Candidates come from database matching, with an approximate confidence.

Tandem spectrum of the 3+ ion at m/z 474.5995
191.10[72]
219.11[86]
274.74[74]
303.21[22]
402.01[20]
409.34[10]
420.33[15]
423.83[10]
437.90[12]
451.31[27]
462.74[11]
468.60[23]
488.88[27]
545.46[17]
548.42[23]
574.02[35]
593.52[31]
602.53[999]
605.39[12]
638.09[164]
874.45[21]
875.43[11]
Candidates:
- FAGGLHFSGPK[TMTpro] 99%
Molecular formula: C61[13C]7H101N15[15N]2O16
Precursor error: -1.5 ppm
Explained intensity: 96%
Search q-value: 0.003
Source protein: Neuroblast differentiation-associated protein AHNAK (AHNAK, Q09666)
Location: 5613-5623
Species: Homo sapiens
Measured neutral mass: 1420.777 Da
Order not shown by the fragments: G4-L5, H6-S8
Peak annotations: 191.10 a2; 219.11 b2; 274.74 y2^2; 303.21 y3^2; 402.01 y9^3; 451.31 y1; 468.60 p-18^3; 488.88 y6^2; 548.42 y2; 574.02 y8^2; 593.52 y9-18^2; 602.53 y9^2; 605.39 y3; 638.09 y10^2; 874.45 b9; 875.43 b9 M+1

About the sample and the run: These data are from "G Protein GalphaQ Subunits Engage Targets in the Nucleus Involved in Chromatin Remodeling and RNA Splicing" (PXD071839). The biological source of the sample is Homo sapiens. Sample details: strain: HEK293A; material: cells; extract: streptavidin pulldown of biotinylated proteins; multiplexed conditions: Galphaq(Q209L)-TurboID, Galphaq(wild type)-TurboID, TurboID-CaaX control. The protease used was trypsin. Setup: Orbitrap Fusion, CID. Expect fragment mass errors of up to 0.5 m/z.